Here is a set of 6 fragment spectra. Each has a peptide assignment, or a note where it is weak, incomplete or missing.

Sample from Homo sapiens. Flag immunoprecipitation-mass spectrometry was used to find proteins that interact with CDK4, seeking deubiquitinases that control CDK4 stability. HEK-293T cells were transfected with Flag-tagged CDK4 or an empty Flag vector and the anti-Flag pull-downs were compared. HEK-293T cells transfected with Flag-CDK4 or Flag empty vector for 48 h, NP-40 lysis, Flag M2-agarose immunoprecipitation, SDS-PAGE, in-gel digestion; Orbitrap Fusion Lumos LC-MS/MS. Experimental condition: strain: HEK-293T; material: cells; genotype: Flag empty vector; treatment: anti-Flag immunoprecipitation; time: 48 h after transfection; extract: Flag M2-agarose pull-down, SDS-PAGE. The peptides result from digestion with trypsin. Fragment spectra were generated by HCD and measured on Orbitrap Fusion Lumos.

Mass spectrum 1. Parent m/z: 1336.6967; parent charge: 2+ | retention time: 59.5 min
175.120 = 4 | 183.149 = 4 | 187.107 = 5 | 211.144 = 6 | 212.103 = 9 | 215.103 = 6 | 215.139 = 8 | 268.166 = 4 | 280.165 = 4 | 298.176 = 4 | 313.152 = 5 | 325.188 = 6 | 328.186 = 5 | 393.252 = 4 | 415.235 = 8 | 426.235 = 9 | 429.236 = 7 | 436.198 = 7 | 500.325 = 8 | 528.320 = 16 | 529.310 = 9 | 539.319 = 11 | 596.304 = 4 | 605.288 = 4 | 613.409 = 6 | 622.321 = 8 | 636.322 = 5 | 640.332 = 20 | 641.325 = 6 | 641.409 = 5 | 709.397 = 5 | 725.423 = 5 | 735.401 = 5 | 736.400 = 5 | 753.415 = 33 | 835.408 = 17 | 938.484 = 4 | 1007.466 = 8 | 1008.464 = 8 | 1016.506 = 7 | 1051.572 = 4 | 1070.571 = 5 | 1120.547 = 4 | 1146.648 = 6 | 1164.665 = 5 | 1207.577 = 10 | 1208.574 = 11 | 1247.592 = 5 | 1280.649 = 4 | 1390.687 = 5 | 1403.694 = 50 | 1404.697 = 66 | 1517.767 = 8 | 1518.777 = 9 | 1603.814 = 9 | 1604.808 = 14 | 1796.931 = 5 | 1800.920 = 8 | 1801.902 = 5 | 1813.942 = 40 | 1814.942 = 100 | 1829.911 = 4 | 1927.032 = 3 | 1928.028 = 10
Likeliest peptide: IPIGFIPLGETSSLSH(cam)TLFAESGNK, speculative, 30%; else IPIGFIPLGE(cam)TSSLSHTLFAESGNK, speculative, 5%
Measured neutral mass: 2671.379 Da
Ion assignments for the first candidate: 183.149 (a2), 211.144 (b2), 500.325 (a5), 528.320 (b5), 605.288 (y6), 613.409 (a6), 641.409 (b6), 1016.506 (y19++), 1247.592 (y11)

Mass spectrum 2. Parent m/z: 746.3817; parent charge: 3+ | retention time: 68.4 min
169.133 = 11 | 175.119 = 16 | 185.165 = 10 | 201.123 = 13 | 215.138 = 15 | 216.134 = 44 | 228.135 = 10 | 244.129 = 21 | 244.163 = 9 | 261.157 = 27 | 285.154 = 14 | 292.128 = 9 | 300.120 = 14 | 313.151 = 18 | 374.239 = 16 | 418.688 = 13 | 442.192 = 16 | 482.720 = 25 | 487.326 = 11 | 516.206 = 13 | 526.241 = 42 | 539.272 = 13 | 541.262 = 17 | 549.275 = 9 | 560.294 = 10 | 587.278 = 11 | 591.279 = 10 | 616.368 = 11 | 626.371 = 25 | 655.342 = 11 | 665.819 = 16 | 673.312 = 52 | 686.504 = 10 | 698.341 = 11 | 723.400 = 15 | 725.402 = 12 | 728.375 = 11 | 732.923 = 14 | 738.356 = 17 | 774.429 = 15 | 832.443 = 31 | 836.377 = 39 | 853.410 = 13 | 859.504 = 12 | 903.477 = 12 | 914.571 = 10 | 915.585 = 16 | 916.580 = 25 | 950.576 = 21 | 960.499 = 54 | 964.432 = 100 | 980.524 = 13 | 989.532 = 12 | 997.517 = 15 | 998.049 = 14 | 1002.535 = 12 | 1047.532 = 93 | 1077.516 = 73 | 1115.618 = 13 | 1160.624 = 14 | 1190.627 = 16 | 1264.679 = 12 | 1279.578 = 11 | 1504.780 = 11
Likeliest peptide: (fo)-NFHVFYQLLSGASEELLNK, fair, 80%
Measured neutral mass: 2236.123 Da
Ion assignments: 201.123 (internal-LS), 228.135 (internal-LN), 244.129 (y2-NH3), 244.163 (y4++), 261.157 (y2), 292.128 (internal-YQ), 374.239 (y3), 418.688 (b6++), 482.720 (b7++), 487.326 (y4), 526.241 (b4), 616.368 (y5), 673.312 (b5), 728.375 (y6-NH3), 738.356 (b13-NH3++), 832.443 (y7), 836.377 (b6), 903.477 (y8), 960.499 (y9), 964.432 (b7), 1047.532 (y10), 1077.516 (b8), 1160.624 (y11)

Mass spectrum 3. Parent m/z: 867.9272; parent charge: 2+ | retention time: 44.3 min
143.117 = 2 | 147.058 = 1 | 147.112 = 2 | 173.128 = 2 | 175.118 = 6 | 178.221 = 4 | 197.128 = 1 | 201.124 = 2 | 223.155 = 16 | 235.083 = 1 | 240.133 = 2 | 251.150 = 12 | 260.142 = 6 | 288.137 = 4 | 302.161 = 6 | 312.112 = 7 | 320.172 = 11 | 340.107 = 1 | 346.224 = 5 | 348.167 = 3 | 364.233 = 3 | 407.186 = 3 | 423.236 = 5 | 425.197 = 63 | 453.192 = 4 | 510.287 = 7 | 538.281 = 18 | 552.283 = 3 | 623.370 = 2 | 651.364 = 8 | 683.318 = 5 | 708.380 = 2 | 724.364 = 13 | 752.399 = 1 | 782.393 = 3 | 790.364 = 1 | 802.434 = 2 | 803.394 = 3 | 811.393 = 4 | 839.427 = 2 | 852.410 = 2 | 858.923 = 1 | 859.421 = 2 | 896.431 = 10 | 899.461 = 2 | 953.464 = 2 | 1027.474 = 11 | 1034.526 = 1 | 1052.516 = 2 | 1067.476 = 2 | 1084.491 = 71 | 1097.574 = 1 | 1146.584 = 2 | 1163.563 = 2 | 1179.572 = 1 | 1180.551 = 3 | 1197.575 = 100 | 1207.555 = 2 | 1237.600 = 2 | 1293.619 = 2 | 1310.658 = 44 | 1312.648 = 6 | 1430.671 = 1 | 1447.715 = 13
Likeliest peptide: LC(pam)HLLGMNVMEFTR, good, 90%
Monoisotopic mass: 1733.8415 Da | Error: -1.0 ppm | Intensity explained: 85% | Measured neutral mass: 1733.840 Da | Residues the ladder does not order: F12-T13
Ion assignments: 175.118 (y1), 223.155 (internal-HL-CO), 251.150 (internal-HL), 260.142 (a2), 288.137 (b2), 312.112 (internal-C(pam)H), 364.233 (internal-HLL), 407.186 (b3-H2O), 423.236 (y3), 425.197 (b3), 510.287 (a4), 538.281 (b4), 552.283 (y4), 623.370 (a5), 651.364 (b5), 683.318 (y5), 708.380 (b6), 724.364 (y12++), 782.393 (y6), 811.393 (y13++), 839.427 (b7), 858.923 (p-H2O++), 859.421 (p-NH3++), 896.431 (y7), 953.464 (b8), 1027.474 (y8), 1034.526 (b9-H2O), 1084.491 (y9), 1179.572 (y10-H2O), 1180.551 (y10-NH3), 1197.575 (y10), 1310.658 (y11), 1447.715 (y12)

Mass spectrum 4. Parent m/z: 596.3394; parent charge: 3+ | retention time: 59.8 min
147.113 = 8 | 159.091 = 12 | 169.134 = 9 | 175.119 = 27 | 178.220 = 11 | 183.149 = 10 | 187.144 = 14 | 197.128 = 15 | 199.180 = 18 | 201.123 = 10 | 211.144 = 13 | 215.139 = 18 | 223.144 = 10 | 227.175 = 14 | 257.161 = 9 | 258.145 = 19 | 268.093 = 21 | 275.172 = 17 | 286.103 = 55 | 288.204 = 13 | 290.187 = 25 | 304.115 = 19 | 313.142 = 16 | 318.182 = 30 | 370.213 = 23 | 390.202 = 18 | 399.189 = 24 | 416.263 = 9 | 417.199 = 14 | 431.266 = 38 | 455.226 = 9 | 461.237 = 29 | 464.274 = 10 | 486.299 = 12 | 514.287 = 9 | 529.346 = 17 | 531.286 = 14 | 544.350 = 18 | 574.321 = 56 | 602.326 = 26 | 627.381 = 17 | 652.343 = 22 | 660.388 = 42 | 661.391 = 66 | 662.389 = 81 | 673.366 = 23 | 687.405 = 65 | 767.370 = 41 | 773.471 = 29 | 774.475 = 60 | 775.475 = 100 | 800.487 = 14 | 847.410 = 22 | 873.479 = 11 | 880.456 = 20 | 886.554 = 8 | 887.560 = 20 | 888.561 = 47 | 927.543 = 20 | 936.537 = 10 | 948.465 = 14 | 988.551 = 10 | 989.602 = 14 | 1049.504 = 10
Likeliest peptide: (cam)-IFLLTNNNLLLADQK, fair, 70%
Measured neutral mass: 1785.996 Da
Ion assignments: 147.113 (y1), 257.161 (y2-H2O), 258.145 (y2-NH3), 275.172 (y2), 290.187 (a2), 318.182 (b2), 390.202 (y3), 431.266 (b3), 461.237 (y4), 544.350 (b4), 574.321 (y5), 627.381 (b5-H2O), 687.405 (y6), 800.487 (y7), 873.479 (b7)

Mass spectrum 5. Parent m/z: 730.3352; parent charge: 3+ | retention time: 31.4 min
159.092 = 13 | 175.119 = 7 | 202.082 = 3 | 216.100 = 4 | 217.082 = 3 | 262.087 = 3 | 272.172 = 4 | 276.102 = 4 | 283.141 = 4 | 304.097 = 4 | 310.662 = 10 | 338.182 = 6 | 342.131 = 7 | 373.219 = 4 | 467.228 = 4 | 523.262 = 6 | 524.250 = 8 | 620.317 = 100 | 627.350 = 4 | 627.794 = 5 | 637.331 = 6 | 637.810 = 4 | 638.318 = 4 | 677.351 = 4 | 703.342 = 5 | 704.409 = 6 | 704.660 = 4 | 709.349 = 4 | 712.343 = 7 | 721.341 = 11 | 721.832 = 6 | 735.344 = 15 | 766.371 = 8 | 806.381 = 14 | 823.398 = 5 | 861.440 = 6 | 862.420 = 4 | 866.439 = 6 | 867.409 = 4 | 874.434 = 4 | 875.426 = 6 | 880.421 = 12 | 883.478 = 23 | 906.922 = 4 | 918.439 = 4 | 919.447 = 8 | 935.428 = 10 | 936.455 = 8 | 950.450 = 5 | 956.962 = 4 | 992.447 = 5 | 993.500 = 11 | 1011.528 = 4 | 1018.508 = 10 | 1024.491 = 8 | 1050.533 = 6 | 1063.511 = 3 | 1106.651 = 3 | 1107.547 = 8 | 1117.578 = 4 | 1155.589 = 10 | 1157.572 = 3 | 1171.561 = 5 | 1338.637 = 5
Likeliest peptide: SELH(cam)IENLNM(ox)EADPGQYR, tentative, 60%; else (cam)-SELHIENLNM(ox)EADPGQYR, speculative, 5%
Measured neutral mass: 2187.984 Da
Ion assignments for the first candidate: 175.119 (y1), 217.082 (b2), 262.087 (internal-NM(ox)), 283.141 (internal-PGQ), 310.662 (y5++), 338.182 (y2), 523.262 (y4), 524.250 (b4), 620.317 (y5), 627.794 (b10++), 637.331 (b5), 735.344 (y6), 766.371 (b6), 806.381 (y7), 880.421 (b7), 935.428 (y8), 993.500 (b8), 1107.547 (b9)

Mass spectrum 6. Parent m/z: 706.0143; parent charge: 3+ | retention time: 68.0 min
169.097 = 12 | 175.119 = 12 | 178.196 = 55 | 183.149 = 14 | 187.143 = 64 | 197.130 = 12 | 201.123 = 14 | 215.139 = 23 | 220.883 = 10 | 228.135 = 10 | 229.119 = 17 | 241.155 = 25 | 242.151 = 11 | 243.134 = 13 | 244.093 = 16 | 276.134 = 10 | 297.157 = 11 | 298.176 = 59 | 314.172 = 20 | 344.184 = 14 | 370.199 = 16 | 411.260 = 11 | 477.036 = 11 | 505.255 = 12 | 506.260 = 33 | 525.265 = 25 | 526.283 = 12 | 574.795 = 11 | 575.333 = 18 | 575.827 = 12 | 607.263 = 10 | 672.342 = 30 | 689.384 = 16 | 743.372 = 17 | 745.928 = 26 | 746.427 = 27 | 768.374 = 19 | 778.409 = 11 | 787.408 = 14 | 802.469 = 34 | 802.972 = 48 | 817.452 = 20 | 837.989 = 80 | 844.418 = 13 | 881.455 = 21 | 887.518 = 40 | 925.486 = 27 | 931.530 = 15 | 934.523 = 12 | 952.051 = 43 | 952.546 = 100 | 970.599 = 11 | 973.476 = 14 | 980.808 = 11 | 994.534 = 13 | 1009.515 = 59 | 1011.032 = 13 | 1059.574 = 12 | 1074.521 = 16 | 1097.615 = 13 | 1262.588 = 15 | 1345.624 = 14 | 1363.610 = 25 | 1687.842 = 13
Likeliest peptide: (fo)-IVGLDQVTGMTETAFGSAYK, good, 85%
Monoisotopic mass: 2115.0194 Da | Error: +0.8 ppm | Intensity explained: 19% | Measured neutral mass: 2115.021 Da | Residues the ladder does not order: I1-V2, Q6-V7, G9-M10, G16-K20
Ion assignments: 241.155 (b2), 298.176 (b3), 411.260 (b4), 525.265 (y5), 526.283 (b5), 672.342 (y6), 743.372 (y7), 844.418 (y8), 973.476 (y9), 1074.521 (y10), 1262.588 (y12), 1345.624 (y13-H2O), 1363.610 (y13)